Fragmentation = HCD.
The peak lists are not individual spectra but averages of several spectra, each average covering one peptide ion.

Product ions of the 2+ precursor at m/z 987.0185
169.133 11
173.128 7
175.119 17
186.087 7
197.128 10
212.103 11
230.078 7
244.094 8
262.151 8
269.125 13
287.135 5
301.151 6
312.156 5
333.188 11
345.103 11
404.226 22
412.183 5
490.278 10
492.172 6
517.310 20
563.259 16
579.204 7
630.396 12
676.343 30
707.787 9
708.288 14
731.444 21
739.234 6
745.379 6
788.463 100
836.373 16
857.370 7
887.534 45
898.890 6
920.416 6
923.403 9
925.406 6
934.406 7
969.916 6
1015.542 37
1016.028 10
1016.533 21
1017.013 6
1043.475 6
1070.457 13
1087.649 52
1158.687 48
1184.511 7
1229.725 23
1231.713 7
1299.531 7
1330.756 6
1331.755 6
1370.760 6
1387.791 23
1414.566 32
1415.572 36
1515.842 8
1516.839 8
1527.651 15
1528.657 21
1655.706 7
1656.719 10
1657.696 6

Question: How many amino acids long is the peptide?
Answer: Residues: 20.

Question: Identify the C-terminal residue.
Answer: R (arginine).

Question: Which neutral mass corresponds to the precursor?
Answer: 1972.022 Da; that is (m/z − 1.00728) times 2.

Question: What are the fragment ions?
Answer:
y1 175.119
int QG 186.087
b2 230.078
y2 262.151
int QGT-H2O 269.125
int QGT 287.135
int GTAA 301.151
y3 333.188
b3 345.103
y4 404.226
y5 517.310
y6 630.396
y7 731.444
y8 788.463
y9 887.534
y11 1087.649
y12 1158.687
y13 1229.725
y14 1330.756
y14 13C 1331.755
y15-NH3 1370.760
y15 1387.791
y16 1515.842
y16 13C 1516.839

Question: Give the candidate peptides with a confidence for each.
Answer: NDDIQGTAAVTVGTLIAASR 99%

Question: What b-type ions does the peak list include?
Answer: b2 and b3.

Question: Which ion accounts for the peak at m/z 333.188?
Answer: m/z: 333.188 | Ion: y3 | Description: the last 3 residues (ASR), charge 1+

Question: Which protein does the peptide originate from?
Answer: NAD-dependent malic enzyme (maeA, P26616), residues 268 to 287.

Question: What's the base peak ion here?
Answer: m/z 788.463 is labelled y8, which refers to the last 8 residues (GTLIAASR), charge 1+.